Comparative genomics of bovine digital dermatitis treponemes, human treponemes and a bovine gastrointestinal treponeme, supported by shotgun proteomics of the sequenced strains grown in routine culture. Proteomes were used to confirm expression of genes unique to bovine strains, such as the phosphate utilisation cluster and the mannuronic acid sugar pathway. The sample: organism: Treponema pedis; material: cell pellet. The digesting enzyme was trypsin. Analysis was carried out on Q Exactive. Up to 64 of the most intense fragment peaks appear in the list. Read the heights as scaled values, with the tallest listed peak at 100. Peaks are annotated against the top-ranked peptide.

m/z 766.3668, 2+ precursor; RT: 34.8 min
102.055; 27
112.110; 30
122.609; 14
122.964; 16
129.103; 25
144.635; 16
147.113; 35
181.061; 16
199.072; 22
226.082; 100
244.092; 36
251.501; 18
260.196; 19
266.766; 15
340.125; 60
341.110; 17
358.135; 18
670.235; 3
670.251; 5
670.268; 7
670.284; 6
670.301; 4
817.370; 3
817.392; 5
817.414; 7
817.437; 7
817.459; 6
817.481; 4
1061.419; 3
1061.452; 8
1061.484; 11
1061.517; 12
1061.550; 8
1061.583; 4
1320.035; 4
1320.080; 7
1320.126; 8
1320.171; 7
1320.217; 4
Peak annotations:
  147.113 y1+
  260.196 y2+
  817.437 y7+
  1061.517 y9+
  244.092 b2+
  358.135 b3+
  129.103 y1-H2O+
  226.082 b2-H2O+
  340.125 b3-H2O+
  341.110 b3-NH3+
  102.055 a1+
Top candidate: ENNLDENTENVLK (prob. 99%)
Mods: none
Calculated monoisotopic mass: 1530.7162 Da
Error: +1.9 ppm
Bonds covered: 6 of 12
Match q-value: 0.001
Protein match: Asparagine--tRNA ligase (asnC, S5ZWS3)
Position in protein: 54-66
Order not shown by the fragments: E1-N2, D5-E6, N7-V11